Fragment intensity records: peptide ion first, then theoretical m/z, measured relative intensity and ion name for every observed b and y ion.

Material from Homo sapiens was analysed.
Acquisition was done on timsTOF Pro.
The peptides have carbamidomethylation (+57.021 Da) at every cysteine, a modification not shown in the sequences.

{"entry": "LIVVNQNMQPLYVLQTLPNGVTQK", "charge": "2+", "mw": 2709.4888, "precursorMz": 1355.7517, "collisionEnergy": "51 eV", "msms": [[425.31, 850, "b4"], [646.35, 280, "y6"], [743.40, 523, "y7"], [957.54, 495, "y9"], [1460.81, 999, "y13"]]}

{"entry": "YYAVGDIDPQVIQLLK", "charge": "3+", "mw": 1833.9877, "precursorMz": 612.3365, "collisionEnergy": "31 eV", "msms": [[327.13, 633, "b2"], [398.17, 794, "b3"], [469.81, 999, "y8^2"], [713.49, 740, "y6"], [782.37, 482, "b7"], [897.40, 384, "b8"], [938.60, 357, "y8"]]}

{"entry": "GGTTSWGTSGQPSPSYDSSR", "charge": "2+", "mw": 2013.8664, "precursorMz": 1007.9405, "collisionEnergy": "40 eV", "msms": [[262.15, 66, "y2"], [349.18, 639, "y3"], [464.21, 602, "y4"], [590.26, 257, "b6"], [627.27, 992, "y5"], [647.28, 492, "b7"], [714.31, 514, "y6"], [748.33, 426, "b8"], [811.36, 999, "y7"], [835.36, 617, "b9"], [892.38, 470, "b10"], [995.44, 500, "y9"], [1020.44, 294, "b11"], [1123.50, 294, "y10"], [1180.52, 316, "y11"], [1204.52, 492, "b13"], [1267.55, 397, "y12"], [1368.60, 786, "y13"], [1425.62, 66, "y14"], [1611.70, 353, "y15"]]}

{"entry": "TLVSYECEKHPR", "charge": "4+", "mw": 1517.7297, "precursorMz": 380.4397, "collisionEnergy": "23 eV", "msms": [[272.17, 517, "y2"], [314.21, 896, "b3"], [409.23, 560, "y3"], [413.70, 758, "y6^2"], [478.22, 77, "y7^2"], [537.33, 999, "y4"], [559.76, 775, "y8^2"], [603.27, 362, "y9^2"], [666.37, 517, "y5"], [826.40, 396, "y6"], [955.44, 370, "y7"]]}

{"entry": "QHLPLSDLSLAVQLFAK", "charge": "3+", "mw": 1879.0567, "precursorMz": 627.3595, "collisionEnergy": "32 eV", "msms": [[266.12, 199, "b2"], [353.22, 678, "y6^2"], [365.22, 444, "y3"], [379.21, 432, "b3"], [396.21, 502, "b7^2"], [445.28, 654, "y8^2"], [476.26, 543, "b4"], [478.30, 987, "y4"], [496.26, 263, "b9^2"], [588.32, 602, "b11^2"], [589.35, 999, "b5"], [606.36, 327, "y5"], [637.86, 754, "b12^2"], [676.38, 514, "b6"], [705.43, 625, "y6"], [776.47, 905, "y7"], [791.40, 251, "b7"], [876.51, 251, "y16^2"], [889.55, 444, "y8"], [904.49, 263, "b8"], [976.58, 596, "y9"], [991.52, 327, "b9"], [1104.60, 461, "b10"]]}